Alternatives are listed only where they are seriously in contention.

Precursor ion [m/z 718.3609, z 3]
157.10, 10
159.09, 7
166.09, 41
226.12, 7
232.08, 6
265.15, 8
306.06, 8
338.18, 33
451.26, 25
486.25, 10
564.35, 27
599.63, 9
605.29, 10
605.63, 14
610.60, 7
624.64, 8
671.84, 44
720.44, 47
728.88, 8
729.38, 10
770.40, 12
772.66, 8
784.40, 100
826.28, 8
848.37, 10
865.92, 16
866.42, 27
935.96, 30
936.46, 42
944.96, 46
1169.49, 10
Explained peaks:
- y1+ +F, 166.09
- y2+ +V, 265.15
- b3+ +ISH, 338.18
- b4+ +L, 451.26
- b5+ +L, 564.35
- b7+ +GV, 720.44
- b13++, 671.84
- b15++ +PQ, 784.40
- b16++ +Y, 865.92
- b18++ +TG, 944.96
- b18-H2O++, 935.96
- b18-NH3++, 936.46
- internal-GV, 157.10
- internal-PQ, 226.12
- b16++ isotope, 866.42
Peptide candidates:
1) ISHLLGVPHDGESPQYTGVF (prob. 90%)
Modifications: none | Calculated monoisotopic mass: 2152.0589 Da | Cleavages seen: 9 of 19

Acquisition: Bottom-up proteomic characterization of crude venom from the Amazonian scorpion Tityus metuendus, part of a comparison of venoms from three Amazonian scorpion species with Tityus serrulatus as reference. This dataset holds a single run of T. metuendus venom digested with the multi-enzymatic limited digestion (MELD) protocol. The sample: organism: Tityus metuendus; material: crude soluble venom; extract: multi-enzymatic limited digestion (trypsin, Glu-C, chymotrypsin); method: nanoLC-MS/MS, Q Exactive Plus, positive mode, DDA Top12. Fragmentation method: HCD.